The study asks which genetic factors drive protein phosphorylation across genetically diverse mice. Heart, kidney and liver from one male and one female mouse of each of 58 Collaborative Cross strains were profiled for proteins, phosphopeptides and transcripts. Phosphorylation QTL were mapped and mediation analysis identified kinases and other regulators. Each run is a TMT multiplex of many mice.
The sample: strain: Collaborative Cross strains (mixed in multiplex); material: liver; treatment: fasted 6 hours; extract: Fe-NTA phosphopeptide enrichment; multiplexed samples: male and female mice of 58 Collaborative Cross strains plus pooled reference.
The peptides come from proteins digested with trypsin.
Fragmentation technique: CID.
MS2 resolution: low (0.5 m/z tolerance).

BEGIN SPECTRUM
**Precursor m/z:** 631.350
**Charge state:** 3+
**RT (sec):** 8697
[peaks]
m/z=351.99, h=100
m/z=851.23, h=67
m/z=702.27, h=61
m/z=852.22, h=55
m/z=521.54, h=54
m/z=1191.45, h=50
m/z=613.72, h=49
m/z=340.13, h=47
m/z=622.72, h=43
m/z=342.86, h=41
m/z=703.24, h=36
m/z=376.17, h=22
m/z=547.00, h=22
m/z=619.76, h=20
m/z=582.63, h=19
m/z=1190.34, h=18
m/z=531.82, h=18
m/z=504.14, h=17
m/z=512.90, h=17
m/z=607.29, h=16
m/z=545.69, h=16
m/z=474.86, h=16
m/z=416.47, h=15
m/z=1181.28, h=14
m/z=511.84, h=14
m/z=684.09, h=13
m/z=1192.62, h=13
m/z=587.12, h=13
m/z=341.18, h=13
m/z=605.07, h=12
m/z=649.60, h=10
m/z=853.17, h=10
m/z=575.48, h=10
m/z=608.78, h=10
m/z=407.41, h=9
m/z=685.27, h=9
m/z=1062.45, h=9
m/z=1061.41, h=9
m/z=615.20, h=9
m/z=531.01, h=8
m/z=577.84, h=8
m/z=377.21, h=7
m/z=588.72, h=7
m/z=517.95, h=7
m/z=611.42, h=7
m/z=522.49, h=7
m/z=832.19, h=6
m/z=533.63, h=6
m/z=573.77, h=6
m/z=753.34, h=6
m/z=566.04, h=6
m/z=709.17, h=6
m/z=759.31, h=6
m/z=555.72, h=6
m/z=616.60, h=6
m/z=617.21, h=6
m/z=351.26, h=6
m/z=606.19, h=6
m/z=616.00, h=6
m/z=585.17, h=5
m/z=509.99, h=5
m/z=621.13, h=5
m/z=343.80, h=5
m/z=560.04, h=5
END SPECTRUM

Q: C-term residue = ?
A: Lysine, written K.

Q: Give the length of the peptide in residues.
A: Number of residues: 12.

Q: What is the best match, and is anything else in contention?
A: [+229.1629]-LS[+79.9663]PPFPLEPTQK[+229.1629] (confidence 99%)

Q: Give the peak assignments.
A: 342.86 [b1]; 376.17 [y1]; 377.21 [y1 M+1]; 474.86 [b6²⁺]; 504.14 [y2]; 509.99 [b2]; 521.54 [y7²⁺]; 531.01 [b7²⁺]; 547.00 [b8-H3PO4²⁺]; 605.07 [y3]; 607.29 [b3]; 702.27 [y4]; 703.24 [y4 M+1]; 753.34 [b5-H3PO4]; 851.23 [b5]; 1061.41 [b7]; 1190.34 [b8]